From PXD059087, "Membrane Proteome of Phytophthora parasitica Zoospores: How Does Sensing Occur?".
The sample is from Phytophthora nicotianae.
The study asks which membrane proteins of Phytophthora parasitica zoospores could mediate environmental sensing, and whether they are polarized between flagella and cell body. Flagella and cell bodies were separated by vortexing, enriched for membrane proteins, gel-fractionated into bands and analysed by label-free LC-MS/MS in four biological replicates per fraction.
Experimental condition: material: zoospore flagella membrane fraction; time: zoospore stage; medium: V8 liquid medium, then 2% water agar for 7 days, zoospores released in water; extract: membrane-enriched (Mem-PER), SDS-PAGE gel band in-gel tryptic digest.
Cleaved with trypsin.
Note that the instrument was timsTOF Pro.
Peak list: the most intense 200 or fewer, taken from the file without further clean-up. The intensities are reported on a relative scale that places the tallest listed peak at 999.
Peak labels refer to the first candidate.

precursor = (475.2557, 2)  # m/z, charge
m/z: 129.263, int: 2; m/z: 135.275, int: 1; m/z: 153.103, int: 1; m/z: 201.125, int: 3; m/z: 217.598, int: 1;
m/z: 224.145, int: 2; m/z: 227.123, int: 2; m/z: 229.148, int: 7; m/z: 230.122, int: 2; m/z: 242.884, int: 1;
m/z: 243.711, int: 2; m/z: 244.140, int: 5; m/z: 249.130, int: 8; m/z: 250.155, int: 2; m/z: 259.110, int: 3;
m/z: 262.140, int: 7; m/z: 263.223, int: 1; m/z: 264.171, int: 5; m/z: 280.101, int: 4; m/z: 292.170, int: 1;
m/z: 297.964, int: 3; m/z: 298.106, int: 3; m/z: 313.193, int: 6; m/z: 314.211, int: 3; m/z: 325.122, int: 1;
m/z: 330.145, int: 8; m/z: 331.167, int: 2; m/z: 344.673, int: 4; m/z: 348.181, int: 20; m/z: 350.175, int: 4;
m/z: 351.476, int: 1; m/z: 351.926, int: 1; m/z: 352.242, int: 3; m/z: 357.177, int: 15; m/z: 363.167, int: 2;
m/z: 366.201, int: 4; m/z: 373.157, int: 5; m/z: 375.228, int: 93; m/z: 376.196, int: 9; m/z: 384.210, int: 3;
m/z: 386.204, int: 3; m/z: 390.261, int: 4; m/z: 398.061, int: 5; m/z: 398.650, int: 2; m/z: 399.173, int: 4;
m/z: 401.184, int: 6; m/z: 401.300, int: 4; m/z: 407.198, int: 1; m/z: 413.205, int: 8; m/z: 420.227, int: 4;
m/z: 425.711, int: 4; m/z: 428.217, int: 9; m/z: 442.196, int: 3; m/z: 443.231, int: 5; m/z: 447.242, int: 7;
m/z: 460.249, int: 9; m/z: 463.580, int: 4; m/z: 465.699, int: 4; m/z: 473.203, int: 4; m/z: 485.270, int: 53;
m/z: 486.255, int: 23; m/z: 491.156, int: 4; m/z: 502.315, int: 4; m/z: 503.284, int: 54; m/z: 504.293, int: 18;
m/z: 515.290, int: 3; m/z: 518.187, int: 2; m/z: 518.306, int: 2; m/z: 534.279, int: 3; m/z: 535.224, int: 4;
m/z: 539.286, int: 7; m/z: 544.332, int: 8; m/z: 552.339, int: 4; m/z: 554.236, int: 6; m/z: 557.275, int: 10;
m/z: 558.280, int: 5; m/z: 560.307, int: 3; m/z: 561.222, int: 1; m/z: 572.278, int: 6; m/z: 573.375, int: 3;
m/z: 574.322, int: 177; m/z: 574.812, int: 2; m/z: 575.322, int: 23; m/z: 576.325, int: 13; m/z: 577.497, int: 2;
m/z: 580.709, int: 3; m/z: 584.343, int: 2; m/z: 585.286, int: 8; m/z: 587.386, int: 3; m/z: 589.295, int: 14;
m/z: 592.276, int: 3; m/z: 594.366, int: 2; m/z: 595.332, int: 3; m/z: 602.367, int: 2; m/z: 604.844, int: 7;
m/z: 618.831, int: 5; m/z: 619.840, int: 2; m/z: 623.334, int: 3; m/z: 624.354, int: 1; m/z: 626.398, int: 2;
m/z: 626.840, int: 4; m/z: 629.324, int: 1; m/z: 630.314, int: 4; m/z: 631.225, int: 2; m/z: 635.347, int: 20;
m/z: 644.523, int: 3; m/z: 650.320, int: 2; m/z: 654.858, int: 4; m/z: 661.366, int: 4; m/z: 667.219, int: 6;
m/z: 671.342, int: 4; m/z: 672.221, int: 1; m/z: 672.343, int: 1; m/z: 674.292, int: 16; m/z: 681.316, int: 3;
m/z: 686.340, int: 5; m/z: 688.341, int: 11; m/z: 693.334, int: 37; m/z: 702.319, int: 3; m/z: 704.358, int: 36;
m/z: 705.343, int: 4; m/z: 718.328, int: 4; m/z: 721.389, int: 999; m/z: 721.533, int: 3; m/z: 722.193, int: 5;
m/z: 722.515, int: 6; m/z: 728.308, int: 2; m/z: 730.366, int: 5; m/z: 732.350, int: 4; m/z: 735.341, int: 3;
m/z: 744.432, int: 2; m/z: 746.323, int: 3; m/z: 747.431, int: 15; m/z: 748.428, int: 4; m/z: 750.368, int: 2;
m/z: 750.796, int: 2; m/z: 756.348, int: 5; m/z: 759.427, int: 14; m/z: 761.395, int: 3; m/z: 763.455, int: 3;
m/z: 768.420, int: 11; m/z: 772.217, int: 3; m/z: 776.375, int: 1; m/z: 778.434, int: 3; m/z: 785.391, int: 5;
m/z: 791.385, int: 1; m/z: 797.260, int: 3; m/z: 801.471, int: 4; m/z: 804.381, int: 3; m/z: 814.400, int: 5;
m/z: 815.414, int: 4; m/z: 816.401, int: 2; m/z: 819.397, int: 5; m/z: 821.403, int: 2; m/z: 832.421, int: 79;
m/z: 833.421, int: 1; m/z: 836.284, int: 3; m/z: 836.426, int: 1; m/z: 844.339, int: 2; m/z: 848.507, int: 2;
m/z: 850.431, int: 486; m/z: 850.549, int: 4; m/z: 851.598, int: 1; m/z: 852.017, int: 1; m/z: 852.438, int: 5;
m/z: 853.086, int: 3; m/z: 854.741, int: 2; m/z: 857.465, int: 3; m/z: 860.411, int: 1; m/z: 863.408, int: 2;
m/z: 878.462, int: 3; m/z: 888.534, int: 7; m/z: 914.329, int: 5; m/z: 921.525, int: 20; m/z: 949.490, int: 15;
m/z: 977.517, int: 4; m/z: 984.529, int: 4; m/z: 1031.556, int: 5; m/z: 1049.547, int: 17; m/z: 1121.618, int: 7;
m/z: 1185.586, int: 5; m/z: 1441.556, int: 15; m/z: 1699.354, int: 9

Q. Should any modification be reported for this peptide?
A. No modification to report.

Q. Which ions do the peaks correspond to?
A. 201.125 a2, 262.140 y2, 357.177 QLD internal, 375.228 y3, 428.217 AQLD internal, 485.270 y4-H2O, 486.255 y4-NH3, 503.284 y4, 557.275 b5-H2O, 558.280 b5-H2O isotope, 574.322 y5, 575.322 y5 isotope, 576.325 y5 2nd isotope, 671.342 b6-NH3, 672.343 b6-NH3 isotope, 704.358 y6-NH3, 721.389 y6, 785.391 b7-H2O, 832.421 y7-H2O, 833.421 y7-H2O isotope, 850.431 y7

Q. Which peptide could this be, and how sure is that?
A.
1. VEFAQLDK	99%

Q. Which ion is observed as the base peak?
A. m/z 721.389 is due to y6, that is, the last 6 residues (FAQLDK), charge 1+.

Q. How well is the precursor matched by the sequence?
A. The calculated value is m/z 475.2531, and the resulting error is +5.5 ppm.